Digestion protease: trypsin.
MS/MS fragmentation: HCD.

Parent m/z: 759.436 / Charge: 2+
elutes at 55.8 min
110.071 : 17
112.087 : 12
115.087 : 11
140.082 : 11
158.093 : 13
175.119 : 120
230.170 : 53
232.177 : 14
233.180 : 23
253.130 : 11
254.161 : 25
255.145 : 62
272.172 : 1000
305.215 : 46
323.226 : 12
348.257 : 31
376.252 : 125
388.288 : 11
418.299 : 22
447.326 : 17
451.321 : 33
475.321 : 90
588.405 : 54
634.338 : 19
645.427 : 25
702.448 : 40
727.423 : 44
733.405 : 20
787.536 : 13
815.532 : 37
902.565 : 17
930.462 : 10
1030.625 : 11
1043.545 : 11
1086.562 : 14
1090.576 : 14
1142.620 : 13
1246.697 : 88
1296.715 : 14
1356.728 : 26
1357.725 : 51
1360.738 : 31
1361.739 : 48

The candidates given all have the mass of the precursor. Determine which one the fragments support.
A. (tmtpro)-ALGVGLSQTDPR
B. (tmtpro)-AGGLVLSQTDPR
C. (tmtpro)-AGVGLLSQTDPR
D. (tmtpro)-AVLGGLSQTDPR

Which one? D, (tmtpro)-AVLGGLSQTDPR.

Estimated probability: 99%
Interpreted peaks:
immonium R-NH3: 112.087
y1-NH3: 158.093
y1: 175.119
y2-H2O: 254.161
y2-NH3: 255.145
y2: 272.172
cleaved tag: 305.215
a1: 348.257
b1: 376.252
a2: 447.326
b2: 475.321
b3: 588.405
b4: 645.427
b5: 702.448
a6: 787.536
b6: 815.532
b7: 902.565
y9: 930.462
b8: 1030.625
y10: 1043.545
y11: 1142.620
b10: 1246.697